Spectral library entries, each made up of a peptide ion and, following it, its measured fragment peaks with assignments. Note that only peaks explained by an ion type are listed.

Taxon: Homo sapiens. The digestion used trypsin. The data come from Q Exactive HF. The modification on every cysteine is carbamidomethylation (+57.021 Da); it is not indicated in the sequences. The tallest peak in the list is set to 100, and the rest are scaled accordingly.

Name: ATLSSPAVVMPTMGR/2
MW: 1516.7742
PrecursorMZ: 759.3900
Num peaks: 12
173.092 9 b2
268.165 33 b3-H2O
355.202 9 b4-H2O
373.209 46 b4
561.282 40 y5
692.321 10 y6
791.379 31 y7
890.459 12 y8
961.492 15 y9
1058.543 100 y10
1145.574 13 y11
1232.603 18 y12
Chance of being right: 0.99